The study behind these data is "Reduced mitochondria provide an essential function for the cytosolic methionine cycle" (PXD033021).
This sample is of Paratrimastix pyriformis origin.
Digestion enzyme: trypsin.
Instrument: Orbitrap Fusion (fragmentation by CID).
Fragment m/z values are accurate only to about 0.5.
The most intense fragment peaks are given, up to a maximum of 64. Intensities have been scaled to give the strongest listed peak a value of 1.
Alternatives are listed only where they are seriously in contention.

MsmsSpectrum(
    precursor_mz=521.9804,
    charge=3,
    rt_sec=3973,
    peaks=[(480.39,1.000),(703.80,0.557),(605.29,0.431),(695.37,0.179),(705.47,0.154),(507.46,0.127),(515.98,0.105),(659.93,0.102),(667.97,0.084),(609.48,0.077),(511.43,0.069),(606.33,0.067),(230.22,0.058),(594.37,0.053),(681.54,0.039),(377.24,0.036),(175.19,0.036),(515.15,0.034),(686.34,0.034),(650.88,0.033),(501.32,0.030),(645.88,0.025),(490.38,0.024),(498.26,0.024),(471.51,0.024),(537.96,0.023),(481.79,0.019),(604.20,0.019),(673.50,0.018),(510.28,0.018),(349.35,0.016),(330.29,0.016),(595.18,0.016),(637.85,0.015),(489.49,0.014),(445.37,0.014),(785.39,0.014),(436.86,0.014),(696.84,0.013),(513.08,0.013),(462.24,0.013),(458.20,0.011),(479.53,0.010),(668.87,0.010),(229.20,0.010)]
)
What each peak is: 175.19 -> y1, 377.24 -> b1, 480.39 -> y7++, 490.38 -> b2, 498.26 -> y5-NH3, 515.15 -> y5, 515.98 -> precursor-H2O+++, 537.96 -> y8++, 594.37 -> y9++, 605.29 -> b3, 606.33 -> b3 M+1, 609.48 -> b7++, 650.88 -> b8-H2O++, 659.93 -> b8++, 695.37 -> b9++
Possible peptides:
#1 (+229.16)-FIDSK(+229.16)PATAR (secure)
PTMs: a TMT 6/10/11-plex tag on the N-terminus and a TMT 6/10/11-plex tag on K5
Chemical formula: C65[13C]8H120N16[15N]2O19
Intensity explained: 60%
Backbone bonds with an ion: 7 of 9
From protein: Phosphatidylethanolamine N-methyltransferase (PAPYR_4904, A0ABQ8UNN4)
Organism: Paratrimastix pyriformis